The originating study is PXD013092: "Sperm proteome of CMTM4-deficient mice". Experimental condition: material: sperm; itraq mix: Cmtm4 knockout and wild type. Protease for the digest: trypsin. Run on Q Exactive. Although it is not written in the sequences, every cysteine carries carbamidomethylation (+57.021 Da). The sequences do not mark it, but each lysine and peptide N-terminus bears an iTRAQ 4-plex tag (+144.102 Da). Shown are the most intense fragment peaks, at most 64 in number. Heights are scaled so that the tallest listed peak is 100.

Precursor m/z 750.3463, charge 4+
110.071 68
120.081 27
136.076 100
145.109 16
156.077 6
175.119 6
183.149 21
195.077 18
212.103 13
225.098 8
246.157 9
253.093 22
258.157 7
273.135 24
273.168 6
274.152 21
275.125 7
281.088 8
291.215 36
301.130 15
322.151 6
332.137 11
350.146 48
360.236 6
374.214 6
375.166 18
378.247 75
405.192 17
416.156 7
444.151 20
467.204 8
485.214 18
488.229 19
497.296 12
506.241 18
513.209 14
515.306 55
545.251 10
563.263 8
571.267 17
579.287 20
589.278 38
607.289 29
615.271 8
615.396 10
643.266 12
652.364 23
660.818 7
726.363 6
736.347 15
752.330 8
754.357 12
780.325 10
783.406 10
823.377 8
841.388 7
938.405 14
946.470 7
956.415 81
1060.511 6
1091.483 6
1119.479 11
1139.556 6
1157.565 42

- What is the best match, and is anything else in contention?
  EMTTFSDYPIPDHYPNYMHHSK
Probability correct: 0.99
Other candidates: nothing close

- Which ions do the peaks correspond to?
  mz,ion
136.076,Y immonium
956.415,b7
378.247,y2
110.071,H immonium
515.306,y3
350.146,internal PDH
1157.565,y8
589.278,b4-H2O
291.215,y1
607.289,b4
120.081,F immonium
273.135,internal HY-CO
652.364,y4
253.093,internal DH
274.152,b1
579.287,y8(2+)
488.229,b3-H2O
375.166,internal YPN
506.241,b3
405.192,b2
145.109,cleaved tag
301.130,internal HY
736.347,b5-H2O
513.209,internal PDHY
938.405,b7-H2O
212.103,internal PN
754.357,b5
643.266,internal PNYMH
497.296,y3-H2O
1119.479,b8
780.325,internal PNYMHH
783.406,y5
246.157,a1
225.098,internal HS
823.377,b6-H2O
946.470,y6
841.388,b6
275.125,internal HH
416.156,internal DHY
258.157,y3(2+)
660.818,y9(2+)
1091.483,a8
726.363,a5
1139.556,y8-H2O
1060.511,y7
360.236,y2-H2O

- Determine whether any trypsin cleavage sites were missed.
  Count: 0.

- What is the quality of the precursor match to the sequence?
  Referenced to the computed m/z of 750.3490, the error is -3.6 ppm.